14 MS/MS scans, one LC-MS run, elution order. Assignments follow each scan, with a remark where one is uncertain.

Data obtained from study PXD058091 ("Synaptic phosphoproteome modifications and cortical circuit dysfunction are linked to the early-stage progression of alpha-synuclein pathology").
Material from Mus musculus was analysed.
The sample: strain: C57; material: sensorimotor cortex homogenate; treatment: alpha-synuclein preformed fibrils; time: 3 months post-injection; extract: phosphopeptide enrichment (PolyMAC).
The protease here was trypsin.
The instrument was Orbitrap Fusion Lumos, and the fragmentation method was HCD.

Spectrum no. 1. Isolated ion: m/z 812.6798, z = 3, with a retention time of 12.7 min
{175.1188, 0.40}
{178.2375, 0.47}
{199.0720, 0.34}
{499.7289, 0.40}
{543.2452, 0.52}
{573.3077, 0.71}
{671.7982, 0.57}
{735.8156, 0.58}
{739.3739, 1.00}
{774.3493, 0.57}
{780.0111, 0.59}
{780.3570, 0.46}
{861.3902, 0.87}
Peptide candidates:
  RVASAESC[Carbamidomethyl]HSEQQEPS[Phospho]PTAER (0.90)
What each peak is:
mz,ion
739.3739,y7-H3PO4
861.3902,b8
573.3077,y5
780.0111,parent-H3PO4 3+
735.8156,b13 2+
671.7982,b12 2+
543.2452,b10 2+
175.1188,y1
499.7289,b9 2+

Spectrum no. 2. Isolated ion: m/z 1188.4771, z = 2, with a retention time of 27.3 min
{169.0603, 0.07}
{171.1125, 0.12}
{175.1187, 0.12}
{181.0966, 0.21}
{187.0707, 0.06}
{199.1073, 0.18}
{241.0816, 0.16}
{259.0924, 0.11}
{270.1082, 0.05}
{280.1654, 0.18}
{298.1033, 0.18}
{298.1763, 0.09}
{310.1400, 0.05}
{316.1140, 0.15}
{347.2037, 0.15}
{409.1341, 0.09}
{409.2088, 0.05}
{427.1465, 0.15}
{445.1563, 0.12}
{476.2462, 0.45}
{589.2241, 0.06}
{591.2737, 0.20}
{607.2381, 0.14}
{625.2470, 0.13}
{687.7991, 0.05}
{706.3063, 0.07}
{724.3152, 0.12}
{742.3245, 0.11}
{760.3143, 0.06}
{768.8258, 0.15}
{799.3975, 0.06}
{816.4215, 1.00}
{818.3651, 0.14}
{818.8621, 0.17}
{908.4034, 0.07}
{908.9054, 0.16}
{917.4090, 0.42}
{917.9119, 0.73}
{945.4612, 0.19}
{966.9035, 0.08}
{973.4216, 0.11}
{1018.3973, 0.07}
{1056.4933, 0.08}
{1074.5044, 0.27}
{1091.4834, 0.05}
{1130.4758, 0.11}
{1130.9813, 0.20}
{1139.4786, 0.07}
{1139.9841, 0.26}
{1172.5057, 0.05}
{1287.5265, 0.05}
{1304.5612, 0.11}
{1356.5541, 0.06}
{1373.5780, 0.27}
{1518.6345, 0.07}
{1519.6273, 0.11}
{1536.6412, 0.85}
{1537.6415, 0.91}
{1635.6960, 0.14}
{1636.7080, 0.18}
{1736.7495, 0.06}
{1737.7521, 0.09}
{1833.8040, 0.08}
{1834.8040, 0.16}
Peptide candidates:
  EGEEPTVYS[Phospho]DDEEPKDETAR (0.99)
What each peak is:
mz,ion
816.4215,y7
1537.6415,y13-H3PO4 13C
1536.6412,y13-H3PO4
917.9119,y16-H3PO4 2+ 13C
476.2462,y4
917.4090,y16-H3PO4 2+
1074.5044,y9
1373.5780,y12-H3PO4
181.0966,PT-H2O internal
591.2737,y5
945.4612,y8
280.1654,PTV-H2O internal
199.1073,PT internal
298.1033,b3-H2O
818.8621,y14-H3PO4 2+ 13C
1834.8040,y16-H3PO4 13C
241.0816,EE-H2O internal
768.8258,y13-H3PO4 2+
347.2037,y3
427.1465,b4-H2O
316.1140,b3
818.3651,y14-H3PO4 2+
625.2470,b6-H2O
175.1187,y1
724.3152,b7-H2O
445.1563,b4
171.1125,PT-CO internal
742.3245,b7
259.0924,EE internal
1304.5612,y11
1737.7521,y15-H3PO4 13C
298.1763,PTV internal
1056.4933,y9-H2O
1833.8040,y16-H3PO4
169.0603,b2-H2O
1139.4786,parent-H3PO4 2+
187.0707,b2
1736.7495,y15-H3PO4
799.3975,y7-NH3
1172.5057,y10-NH3
1287.5265,y11-NH3

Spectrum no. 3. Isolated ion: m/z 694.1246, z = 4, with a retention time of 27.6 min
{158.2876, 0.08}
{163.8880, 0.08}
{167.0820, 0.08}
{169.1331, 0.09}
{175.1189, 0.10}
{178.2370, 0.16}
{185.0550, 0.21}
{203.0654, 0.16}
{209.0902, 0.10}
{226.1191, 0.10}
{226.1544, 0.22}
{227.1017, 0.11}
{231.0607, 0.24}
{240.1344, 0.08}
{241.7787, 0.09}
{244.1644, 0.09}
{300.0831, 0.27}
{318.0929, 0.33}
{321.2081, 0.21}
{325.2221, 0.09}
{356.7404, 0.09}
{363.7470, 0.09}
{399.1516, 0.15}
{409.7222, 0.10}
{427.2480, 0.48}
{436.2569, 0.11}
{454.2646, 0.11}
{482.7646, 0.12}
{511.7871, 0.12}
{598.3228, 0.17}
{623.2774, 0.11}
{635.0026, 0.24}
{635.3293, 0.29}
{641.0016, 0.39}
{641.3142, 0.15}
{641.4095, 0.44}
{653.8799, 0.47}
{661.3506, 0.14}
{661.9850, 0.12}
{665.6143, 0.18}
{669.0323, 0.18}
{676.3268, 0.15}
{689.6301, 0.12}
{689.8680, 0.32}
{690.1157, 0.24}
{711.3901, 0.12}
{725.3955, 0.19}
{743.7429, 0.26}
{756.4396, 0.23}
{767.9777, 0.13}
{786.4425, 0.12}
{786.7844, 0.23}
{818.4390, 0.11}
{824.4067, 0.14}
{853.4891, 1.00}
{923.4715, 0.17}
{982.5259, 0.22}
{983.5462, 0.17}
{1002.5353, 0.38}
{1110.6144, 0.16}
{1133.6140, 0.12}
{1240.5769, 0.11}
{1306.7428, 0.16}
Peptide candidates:
  DDSVKPKPEEDVKPVKEPDIRPQK (0.98)
What each peak is:
mz,ion
853.4891,y7
427.2480,y7 2+
653.8799,y11 2+
641.4095,y5
641.0016,b17 3+
1002.5353,y17 2+
318.0929,b3
689.8680,parent-NH3 4+
300.0831,b3-H2O
743.7429,y19 3+
690.1157,parent-NH3 4+ 13C
231.0607,b2
756.4396,y6
982.5259,y8
226.1544,KP internal
321.2081,y5 2+
1110.6144,y9
1306.7428,y11
203.0654,a2
399.1516,b4-H2O
482.7646,y8-H2O 2+
689.6301,parent-H2O 4+
786.4425,y20 3+
711.3901,y18 3+
1240.5769,b11
227.1017,PE internal
454.2646,PVKE internal
436.2569,y11 3+
209.0902,PE-H2O internal
226.1191,PQ internal
325.2221,VKP internal

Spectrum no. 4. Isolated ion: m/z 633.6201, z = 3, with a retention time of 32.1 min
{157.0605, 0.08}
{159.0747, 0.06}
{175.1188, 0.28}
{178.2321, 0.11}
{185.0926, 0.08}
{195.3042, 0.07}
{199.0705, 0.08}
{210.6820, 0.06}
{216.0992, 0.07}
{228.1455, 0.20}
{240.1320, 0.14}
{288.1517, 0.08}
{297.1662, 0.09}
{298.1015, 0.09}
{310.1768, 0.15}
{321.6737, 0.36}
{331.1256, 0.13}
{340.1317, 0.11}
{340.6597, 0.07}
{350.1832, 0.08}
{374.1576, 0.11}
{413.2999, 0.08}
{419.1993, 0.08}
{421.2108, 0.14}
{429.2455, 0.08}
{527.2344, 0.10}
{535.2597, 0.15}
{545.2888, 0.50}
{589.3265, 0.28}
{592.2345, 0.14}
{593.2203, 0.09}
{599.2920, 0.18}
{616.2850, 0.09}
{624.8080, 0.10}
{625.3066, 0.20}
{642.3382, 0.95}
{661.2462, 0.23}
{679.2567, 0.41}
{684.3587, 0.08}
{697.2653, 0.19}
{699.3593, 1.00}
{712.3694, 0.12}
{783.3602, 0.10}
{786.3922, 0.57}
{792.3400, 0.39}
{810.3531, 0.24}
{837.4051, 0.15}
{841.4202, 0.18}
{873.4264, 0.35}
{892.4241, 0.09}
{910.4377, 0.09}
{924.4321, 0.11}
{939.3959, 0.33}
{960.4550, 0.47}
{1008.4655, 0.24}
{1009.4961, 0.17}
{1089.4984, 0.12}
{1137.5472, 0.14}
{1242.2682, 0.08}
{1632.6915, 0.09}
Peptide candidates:
  RAS[Phospho]QSSLESSSGPPC[Carbamidomethyl]IR (0.90)
  RASQS[Phospho]SLESSSGPPC[Carbamidomethyl]IR (0.05)
What each peak is for the leading candidate:
mz,ion
699.3593,y6
642.3382,y5
786.3922,y7
545.2888,y4
960.4550,y9
679.2567,b6-H2O
792.3400,b7-H2O
321.6737,y5 2+
873.4264,y8
939.3959,b8
175.1188,y1
810.3531,b7
625.3066,y5-NH3
228.1455,b2
697.2653,b6
599.2920,b6-H3PO4
841.4202,b8-H3PO4
421.2108,b8-H3PO4 2+
1089.4984,y10
712.3694,b7-H3PO4
340.1317,b6-H2O 2+
297.1662,b3-H3PO4
350.1832,y6 2+
216.0992,QS internal

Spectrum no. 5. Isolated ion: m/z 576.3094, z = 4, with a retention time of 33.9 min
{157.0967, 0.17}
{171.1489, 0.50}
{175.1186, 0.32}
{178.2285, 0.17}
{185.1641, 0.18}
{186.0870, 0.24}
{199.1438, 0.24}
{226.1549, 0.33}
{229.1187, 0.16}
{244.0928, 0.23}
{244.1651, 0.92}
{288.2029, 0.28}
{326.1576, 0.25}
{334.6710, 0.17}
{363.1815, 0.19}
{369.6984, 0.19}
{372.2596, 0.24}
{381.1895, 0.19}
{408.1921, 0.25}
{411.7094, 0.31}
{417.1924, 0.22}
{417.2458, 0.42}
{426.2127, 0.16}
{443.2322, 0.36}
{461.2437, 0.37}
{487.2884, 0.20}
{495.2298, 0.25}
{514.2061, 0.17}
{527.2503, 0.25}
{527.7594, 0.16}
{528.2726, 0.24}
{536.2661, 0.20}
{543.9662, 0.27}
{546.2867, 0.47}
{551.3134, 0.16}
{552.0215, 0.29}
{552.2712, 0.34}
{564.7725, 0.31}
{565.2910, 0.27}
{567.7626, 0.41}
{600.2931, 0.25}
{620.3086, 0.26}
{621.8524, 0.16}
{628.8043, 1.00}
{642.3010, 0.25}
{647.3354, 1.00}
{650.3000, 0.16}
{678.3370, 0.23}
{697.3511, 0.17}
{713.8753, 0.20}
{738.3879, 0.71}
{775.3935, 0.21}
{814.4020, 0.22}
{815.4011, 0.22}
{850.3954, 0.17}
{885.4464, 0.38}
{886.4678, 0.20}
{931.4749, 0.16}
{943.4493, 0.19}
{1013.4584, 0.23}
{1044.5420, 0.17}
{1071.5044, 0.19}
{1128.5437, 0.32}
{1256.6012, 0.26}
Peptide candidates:
  VVEKSEKETVIVEGQTEEIR (0.90)
What each peak is:
mz,ion
647.3354,y5
171.1489,a2
546.2867,y4
417.2458,y3
175.1186,y1
288.2029,y2
199.1438,b2
528.2726,y4-H2O
815.4011,y7-H2O 13C
814.4020,y7-H2O
775.3935,y6
943.4493,y8-H2O
621.8524,b11 2+

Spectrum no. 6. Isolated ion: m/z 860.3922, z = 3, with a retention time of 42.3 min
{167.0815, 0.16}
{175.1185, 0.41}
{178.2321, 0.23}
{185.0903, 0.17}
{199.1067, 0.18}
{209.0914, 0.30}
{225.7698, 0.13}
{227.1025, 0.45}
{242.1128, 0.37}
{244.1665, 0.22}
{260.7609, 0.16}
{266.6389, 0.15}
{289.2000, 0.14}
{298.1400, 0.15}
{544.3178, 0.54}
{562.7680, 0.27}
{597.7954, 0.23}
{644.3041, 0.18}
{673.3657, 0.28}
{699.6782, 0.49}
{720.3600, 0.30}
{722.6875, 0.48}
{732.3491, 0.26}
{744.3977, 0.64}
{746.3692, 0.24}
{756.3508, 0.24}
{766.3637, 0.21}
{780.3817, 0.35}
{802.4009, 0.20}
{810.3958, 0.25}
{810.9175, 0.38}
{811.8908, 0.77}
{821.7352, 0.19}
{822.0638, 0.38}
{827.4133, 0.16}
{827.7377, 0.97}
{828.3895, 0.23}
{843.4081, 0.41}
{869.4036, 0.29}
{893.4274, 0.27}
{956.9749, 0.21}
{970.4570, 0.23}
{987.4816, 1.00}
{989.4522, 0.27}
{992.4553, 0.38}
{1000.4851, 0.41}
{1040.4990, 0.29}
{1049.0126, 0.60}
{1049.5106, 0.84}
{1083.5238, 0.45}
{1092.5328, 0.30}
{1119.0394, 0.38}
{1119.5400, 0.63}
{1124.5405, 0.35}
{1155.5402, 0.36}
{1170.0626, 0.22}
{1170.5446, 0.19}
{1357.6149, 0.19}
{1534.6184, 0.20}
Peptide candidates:
  [Acetyl]-TTAS[Phospho]PSQVRQNYHQDAEAAINR (0.95)
What each peak is:
mz,ion
987.4816,y9
827.7377,parent-H3PO4 3+
1049.5106,y18 2+ 13C
811.8908,b14-H3PO4 2+
744.3977,y7
1119.5400,y20-H3PO4 2+ 13C
1049.0126,y18 2+
544.3178,y5
1083.5238,y19-H3PO4 2+
227.1025,b2-H2O
175.1185,y1
1000.4851,y17 2+
843.4081,y14 2+
1119.0394,y20-H3PO4 2+
1124.5405,y10
869.4036,b15-H3PO4 2+
1040.4990,y18-NH3 2+
673.3657,y6
756.3508,y13-H2O 2+
970.4570,y9-NH3
597.7954,b11-H3PO4 2+
956.9749,y16 2+
644.3041,y11 2+
185.0903,PS internal
167.0815,PS-H2O internal
298.1400,b3-H2O

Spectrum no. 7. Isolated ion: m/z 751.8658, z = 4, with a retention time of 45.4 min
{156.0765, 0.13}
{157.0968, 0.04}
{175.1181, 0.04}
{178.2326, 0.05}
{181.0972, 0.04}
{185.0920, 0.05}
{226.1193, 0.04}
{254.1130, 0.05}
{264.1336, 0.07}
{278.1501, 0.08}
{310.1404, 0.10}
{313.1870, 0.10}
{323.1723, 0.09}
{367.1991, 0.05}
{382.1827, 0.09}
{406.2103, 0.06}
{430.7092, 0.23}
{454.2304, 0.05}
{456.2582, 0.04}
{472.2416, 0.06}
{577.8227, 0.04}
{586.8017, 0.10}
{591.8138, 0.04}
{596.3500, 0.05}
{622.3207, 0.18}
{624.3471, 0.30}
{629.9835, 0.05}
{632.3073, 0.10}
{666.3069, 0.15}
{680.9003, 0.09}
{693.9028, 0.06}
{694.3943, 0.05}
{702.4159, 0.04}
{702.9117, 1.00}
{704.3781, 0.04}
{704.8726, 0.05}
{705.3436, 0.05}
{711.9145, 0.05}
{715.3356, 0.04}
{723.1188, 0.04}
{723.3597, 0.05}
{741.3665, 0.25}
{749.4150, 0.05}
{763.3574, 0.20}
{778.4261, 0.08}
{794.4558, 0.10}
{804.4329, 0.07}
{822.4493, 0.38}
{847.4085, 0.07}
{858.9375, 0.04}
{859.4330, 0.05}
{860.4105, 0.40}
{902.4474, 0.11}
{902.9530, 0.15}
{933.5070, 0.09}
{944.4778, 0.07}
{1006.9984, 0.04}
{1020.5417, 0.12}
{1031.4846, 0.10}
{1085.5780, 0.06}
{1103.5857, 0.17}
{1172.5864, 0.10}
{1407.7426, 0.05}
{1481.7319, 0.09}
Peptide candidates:
  RPTTPAPTPTT[Phospho]PPQPPDPSKPPPGPMQH (0.85)
What each peak is:
mz,ion
860.4105,y8
822.4493,b8
624.3471,b6
741.3665,y14 2+
430.7092,y8 2+
763.3574,y7
622.3207,PPDPSK internal
1103.5857,b11-H3PO4
902.9530,y17 2+ 13C
666.3069,y6
156.0765,y1
1020.5417,b10
902.4474,y17 2+
632.3073,PPQPPD internal
794.4558,a8
313.1870,PSK internal
586.8017,y11 2+
310.1404,PPD internal
1172.5864,y11
382.1827,y7 2+
323.1723,PPQ internal
1481.7319,y14
804.4329,b8-H2O
185.0920,PS internal
596.3500,a6
367.1991,TPAP internal
456.2582,b4
226.1193,PQ internal
704.3781,b7-NH3
157.0968,PS-CO internal

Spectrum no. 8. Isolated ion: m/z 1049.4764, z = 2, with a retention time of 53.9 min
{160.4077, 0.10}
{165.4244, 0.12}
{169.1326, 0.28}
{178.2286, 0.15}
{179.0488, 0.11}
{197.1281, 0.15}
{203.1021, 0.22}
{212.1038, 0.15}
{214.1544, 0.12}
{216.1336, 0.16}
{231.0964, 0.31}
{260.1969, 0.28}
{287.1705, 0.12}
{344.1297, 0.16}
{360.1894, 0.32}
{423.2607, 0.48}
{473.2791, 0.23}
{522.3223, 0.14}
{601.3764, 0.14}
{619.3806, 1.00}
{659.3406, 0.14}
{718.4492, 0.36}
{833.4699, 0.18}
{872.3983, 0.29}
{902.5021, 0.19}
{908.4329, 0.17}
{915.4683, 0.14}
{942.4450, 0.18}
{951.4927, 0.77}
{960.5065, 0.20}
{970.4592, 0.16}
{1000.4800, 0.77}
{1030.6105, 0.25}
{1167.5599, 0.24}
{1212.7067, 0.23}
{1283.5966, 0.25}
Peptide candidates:
  TEEDSKS[Phospho]IKS[Phospho]DVPVYLK (0.50)
  TEEDS[Phospho]KSIKS[Phospho]DVPVYLK (0.40)
What each peak is for the leading candidate:
mz,ion
619.3806,y5
1000.4800,y8
423.2607,y3
718.4492,y6
360.1894,PVY internal
231.0964,b2
872.3983,b8-H3PO4
169.1326,VP-CO internal
260.1969,y2
1030.6105,y9-H3PO4
473.2791,PVYL internal
203.1021,a2
902.5021,y8-H3PO4
833.4699,y7
216.1336,SK internal
197.1281,VP internal
522.3223,y4

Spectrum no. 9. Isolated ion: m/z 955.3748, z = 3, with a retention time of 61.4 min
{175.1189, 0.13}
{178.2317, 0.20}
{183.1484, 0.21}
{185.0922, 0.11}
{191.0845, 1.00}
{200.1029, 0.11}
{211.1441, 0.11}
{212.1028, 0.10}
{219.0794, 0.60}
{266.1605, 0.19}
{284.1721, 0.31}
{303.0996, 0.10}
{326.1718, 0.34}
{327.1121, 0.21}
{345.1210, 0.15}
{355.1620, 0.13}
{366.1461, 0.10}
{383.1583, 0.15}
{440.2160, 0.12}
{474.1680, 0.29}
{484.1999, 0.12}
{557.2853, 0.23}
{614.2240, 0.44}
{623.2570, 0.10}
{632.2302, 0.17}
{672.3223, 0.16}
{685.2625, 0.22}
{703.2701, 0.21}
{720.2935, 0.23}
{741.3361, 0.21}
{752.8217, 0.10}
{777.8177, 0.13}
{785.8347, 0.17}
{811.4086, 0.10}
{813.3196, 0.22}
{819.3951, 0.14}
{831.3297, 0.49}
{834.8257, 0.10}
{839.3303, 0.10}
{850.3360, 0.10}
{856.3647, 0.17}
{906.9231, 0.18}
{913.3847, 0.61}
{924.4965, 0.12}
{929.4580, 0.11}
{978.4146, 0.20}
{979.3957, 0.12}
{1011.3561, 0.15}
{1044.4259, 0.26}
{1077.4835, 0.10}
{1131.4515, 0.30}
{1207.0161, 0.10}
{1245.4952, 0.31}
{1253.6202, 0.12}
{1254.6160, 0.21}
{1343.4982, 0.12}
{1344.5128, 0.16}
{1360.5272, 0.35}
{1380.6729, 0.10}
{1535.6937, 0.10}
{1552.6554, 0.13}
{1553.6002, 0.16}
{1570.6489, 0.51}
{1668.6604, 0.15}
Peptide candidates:
  SMFPSC[Carbamidomethyl]EGTAQPLDNSMGDS[Phospho]DC[Carbamidomethyl]LHK (0.99)
What each peak is:
mz,ion
191.0845,a2
913.3847,y8-H3PO4
219.0794,b2
1570.6489,y14-H3PO4
1360.5272,y12-H3PO4
326.1718,PLD internal
284.1721,y2
1245.4952,y11-H3PO4
1131.4515,y10-H3PO4
474.1680,PSC[Carbamidomethyl]E internal
1044.4259,y9-H3PO4
557.2853,y4
741.3361,y6-H3PO4
183.1484,PL-CO internal
327.1121,PSC[Carbamidomethyl]-H2O internal
266.1605,y2-H2O
785.8347,y14-H3PO4 2+
856.3647,y7-H3PO4
1344.5128,y11 13C
1553.6002,y13-H2O
672.3223,y5
1668.6604,y14
345.1210,PSC[Carbamidomethyl] internal
1011.3561,y8
440.2160,PLDN internal
1343.4982,y11
200.1029,AQ internal
211.1441,PL internal
185.0922,PS internal
623.2570,y11-H3PO4 2+
834.8257,y14 2+
366.1461,b3

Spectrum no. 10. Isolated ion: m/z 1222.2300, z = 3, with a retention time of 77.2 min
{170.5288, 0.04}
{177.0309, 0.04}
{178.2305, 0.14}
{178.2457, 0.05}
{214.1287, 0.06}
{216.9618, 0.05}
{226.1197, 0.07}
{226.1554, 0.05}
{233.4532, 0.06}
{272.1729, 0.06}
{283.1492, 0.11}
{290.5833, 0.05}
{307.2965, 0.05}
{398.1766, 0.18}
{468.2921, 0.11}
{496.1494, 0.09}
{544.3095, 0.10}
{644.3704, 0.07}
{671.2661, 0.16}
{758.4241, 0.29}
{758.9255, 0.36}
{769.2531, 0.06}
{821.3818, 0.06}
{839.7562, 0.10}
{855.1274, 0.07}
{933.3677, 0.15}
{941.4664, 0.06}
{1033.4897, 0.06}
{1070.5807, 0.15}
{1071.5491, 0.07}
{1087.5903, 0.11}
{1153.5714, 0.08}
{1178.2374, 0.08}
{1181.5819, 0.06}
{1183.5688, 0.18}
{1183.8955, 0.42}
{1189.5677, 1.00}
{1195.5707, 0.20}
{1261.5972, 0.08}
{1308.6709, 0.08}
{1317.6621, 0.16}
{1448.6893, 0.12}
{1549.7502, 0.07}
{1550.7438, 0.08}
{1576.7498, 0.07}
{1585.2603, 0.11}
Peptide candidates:
  RGS[Phospho]DASDFDISEIQSVC[Carbamidomethyl]SDVETVPQTHRPVPR (0.90)
What each peak is:
mz,ion
1189.5677,parent-H3PO4 3+
758.9255,y13 2+ 13C
758.4241,y13 2+
398.1766,b4-H3PO4
1317.6621,y23 2+
671.2661,b7-H3PO4
1070.5807,y9-NH3
933.3677,b9-H3PO4
1448.6893,y25 2+
1585.2603,y28 2+
1087.5903,y9
283.1492,b3-H3PO4
468.2921,y4
544.3095,y9 2+
496.1494,b4
1308.6709,y23-H2O 2+
226.1197,PQ internal
644.3704,y11 2+
1549.7502,y27 2+
1576.7498,y28-NH3 2+
214.1287,b2
769.2531,b7
272.1729,y2

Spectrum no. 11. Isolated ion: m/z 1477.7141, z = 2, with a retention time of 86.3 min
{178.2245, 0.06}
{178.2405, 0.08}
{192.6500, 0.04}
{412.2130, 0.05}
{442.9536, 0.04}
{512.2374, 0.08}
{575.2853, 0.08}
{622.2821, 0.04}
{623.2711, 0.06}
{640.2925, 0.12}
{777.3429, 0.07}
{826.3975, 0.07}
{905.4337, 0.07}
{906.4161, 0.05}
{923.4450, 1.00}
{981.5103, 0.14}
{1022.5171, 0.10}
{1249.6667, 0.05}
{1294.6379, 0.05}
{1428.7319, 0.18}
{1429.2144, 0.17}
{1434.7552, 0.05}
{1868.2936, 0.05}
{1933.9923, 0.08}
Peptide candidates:
  VQVDGSIGRS[Phospho]PTDEIANLVPSVQYSDK (0.80)
  VQVDGS[Phospho]IGRSPTDEIANLVPSVQYSDK (0.10)
What each peak is for the leading candidate:
mz,ion
923.4450,y8
1428.7319,parent-H3PO4 2+
981.5103,b10-H3PO4
640.2925,y5
1022.5171,y9
1933.9923,b19-H3PO4
575.2853,PSVQY internal
512.2374,y4
905.4337,y8-H2O
826.3975,y7
623.2711,y5-NH3
1249.6667,y11
1294.6379,b13-H3PO4
906.4161,y8-NH3
622.2821,y5-H2O

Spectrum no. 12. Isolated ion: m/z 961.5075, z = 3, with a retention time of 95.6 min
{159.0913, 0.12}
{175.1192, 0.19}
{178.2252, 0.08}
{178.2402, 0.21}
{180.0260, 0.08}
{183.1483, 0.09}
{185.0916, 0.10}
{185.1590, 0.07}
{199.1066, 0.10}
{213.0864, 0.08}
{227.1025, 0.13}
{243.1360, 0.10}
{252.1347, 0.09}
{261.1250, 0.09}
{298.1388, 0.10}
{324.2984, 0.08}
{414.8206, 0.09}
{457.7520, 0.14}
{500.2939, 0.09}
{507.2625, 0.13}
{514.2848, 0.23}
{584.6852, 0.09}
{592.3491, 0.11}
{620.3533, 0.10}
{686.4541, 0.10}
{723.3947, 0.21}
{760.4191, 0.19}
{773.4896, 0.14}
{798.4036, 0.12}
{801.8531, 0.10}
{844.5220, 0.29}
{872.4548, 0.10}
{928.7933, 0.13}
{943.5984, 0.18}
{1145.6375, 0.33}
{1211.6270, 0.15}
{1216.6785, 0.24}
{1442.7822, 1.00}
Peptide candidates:
  GLAHQLAS[Phospho]PGLTTLPEASDVASITLALR (0.85)
What each peak is:
mz,ion
1442.7822,y14
1145.6375,y11
844.5220,y8
1216.6785,y12
514.2848,b11-H3PO4 2+
760.4191,b8-H3PO4
175.1192,y1
943.5984,y9
773.4896,y7
457.7520,b10-H3PO4 2+
227.1025,PE internal
507.2625,b5
686.4541,y6
199.1066,PE-CO internal
298.1388,PEA internal
620.3533,b6

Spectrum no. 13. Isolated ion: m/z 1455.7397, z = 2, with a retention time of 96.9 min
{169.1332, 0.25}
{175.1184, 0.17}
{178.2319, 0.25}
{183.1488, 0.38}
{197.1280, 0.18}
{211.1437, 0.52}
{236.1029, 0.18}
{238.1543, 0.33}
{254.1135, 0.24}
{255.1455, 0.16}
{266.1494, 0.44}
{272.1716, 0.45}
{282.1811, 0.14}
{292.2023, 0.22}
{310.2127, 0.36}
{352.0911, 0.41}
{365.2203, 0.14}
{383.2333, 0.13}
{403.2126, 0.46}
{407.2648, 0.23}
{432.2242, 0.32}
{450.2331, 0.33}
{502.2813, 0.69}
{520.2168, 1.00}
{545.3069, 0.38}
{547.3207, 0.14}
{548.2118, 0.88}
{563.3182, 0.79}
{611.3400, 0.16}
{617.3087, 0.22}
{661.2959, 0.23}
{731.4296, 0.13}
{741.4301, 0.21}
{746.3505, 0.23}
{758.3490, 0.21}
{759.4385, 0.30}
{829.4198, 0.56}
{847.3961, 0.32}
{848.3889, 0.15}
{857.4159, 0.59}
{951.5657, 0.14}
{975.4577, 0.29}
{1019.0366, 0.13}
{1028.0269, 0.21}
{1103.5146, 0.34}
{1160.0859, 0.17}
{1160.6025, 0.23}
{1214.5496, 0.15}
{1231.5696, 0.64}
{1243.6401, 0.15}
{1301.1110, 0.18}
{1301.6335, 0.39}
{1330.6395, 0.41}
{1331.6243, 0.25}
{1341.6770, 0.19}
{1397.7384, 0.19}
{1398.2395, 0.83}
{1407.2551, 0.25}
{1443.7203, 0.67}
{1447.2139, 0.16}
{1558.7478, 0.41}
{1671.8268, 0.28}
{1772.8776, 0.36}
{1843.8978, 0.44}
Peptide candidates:
  IPVPSS[Phospho]PVPIATIDLVQQQTEDVMPR (0.80)
  IPVPS[Phospho]SPVPIATIDLVQQQTEDVMPR (0.20)
What each peak is for the leading candidate:
mz,ion
548.2118,PVPSS[Phospho] internal
563.3182,b6-H3PO4
502.2813,y4
1443.7203,y12
1231.5696,y10
857.4159,b8
829.4198,a8
211.1437,b2
403.2126,y3
272.1716,y2
1843.8978,y16
1558.7478,y13
352.0911,PSS[Phospho] internal
1330.6395,y11
183.1488,a2
1772.8776,y15
310.2127,b3
1103.5146,y9
847.3961,y7
759.4385,b8-H3PO4
975.4577,y8
1671.8268,y14
169.1332,PV-CO internal
407.2648,b4
746.3505,y6
661.2959,b6
292.2023,b3-H2O
617.3087,y5
758.3490,b7
1341.6770,y24-H2O 2+
197.1280,PV internal
175.1184,y1
255.1455,y2-NH3
611.3400,PIATID internal
1447.2139,parent-NH3 2+
1214.5496,y10-NH3
282.1811,PIA internal

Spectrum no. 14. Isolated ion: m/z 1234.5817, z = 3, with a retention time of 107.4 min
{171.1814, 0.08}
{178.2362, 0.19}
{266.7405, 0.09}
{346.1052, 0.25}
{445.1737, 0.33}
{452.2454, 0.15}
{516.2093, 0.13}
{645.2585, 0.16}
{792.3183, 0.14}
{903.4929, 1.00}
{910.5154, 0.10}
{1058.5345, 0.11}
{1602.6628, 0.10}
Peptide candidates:
  [Acetyl]-MDGVAEFSEYVSETVDVPSPFDLLEPPTSGGFLK (0.60)
What each peak is:
mz,ion
903.4929,y9
445.1737,b4
346.1052,b3
645.2585,b6
452.2454,y9 2+
792.3183,b7
516.2093,b5